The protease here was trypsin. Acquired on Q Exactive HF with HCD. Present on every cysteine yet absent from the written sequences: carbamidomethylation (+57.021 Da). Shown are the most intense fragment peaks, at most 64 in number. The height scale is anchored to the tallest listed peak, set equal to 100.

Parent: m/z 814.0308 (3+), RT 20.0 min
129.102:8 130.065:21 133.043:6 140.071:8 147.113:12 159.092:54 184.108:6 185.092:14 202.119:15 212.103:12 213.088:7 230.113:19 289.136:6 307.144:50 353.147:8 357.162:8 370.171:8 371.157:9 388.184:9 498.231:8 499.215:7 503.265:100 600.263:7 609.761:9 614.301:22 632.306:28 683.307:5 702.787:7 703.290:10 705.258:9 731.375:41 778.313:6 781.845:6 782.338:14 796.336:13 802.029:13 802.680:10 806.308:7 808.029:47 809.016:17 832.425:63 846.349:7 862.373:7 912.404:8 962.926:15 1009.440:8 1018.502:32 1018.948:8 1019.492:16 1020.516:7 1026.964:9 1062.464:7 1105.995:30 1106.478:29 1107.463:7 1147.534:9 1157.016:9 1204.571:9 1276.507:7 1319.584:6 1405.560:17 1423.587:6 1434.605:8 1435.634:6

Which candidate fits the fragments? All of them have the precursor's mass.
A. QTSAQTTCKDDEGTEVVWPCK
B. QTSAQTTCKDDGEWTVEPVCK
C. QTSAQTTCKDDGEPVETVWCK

B, i.e. QTSAQTTCKDDGEWTVEPVCK.

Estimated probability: 0.99
Annotated peaks: 129.102 -> y1-H2O; 133.043 -> C(cam) immonium; 147.113 -> y1; 159.092 -> W immonium; 202.119 -> a2; 212.103 -> b2-H2O; 213.088 -> b2-NH3; 230.113 -> b2; 307.144 -> y2; 370.171 -> b4-H2O; 371.157 -> b4-NH3; 388.184 -> b4; 498.231 -> b5-H2O; 499.215 -> b5-NH3; 503.265 -> y4; 600.263 -> b6-NH3; 609.761 -> b11-H2O 2+; 614.301 -> y5-H2O; 632.306 -> y5; 702.787 -> b13-H2O 2+; 703.290 -> b13-NH3 2+; 731.375 -> y6; 808.029 -> precursor-H2O 3+; 832.425 -> y7; 846.349 -> b15-H2O 2+; 912.404 -> y15 2+; 962.926 -> y16 2+; 1009.440 -> b18-NH3 2+; 1018.502 -> y8; 1026.964 -> y17 2+; 1062.464 -> y18 2+; 1105.995 -> y19 2+; 1147.534 -> y9; 1204.571 -> y10; 1276.507 -> b12-NH3; 1319.584 -> y11; 1405.560 -> b13-NH3; 1434.605 -> y12